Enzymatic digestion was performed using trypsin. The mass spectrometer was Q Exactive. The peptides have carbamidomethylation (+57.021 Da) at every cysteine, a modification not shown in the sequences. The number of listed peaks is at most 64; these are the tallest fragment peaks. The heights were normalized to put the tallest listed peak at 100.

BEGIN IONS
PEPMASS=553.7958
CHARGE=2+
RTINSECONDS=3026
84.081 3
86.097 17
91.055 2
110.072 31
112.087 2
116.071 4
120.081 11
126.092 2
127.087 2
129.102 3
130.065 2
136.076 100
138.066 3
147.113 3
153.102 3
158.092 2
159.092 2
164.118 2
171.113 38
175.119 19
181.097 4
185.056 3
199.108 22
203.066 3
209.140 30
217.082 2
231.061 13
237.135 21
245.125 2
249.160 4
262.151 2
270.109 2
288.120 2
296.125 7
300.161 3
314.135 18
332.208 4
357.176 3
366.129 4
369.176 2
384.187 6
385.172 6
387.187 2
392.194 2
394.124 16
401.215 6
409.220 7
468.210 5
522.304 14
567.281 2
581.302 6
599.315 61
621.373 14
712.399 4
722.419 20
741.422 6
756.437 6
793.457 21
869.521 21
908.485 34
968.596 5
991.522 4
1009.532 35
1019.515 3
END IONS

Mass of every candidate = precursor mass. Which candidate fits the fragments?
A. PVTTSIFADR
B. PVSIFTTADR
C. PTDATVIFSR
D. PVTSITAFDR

C
Compare the matched b and y ions: 2 for A, 2 for B, 12 for C and 2 for D.

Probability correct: 99%
Fragment annotation: 86.097 = immonium L/I; 112.087 = immonium R-17; 120.081 = immonium F; 158.092 = y1-17; 171.113 = a2; 175.119 = y1; 181.097 = b2-18; 199.108 = b2; 217.082 = TD internal; 245.125 = y2-17; 262.151 = y2; 270.109 = TDA-18 internal; 288.120 = TDA internal; 296.125 = b3-18; 314.135 = b3; 357.176 = a4; 385.172 = b4; 387.187 = DATV internal; 392.194 = y3-17; 409.220 = y3; 468.210 = b5-18; 522.304 = y4; 567.281 = b6-18; 621.373 = y5; 722.419 = y6; 793.457 = y7; 908.485 = y8; 991.522 = y9-18; 1009.532 = y9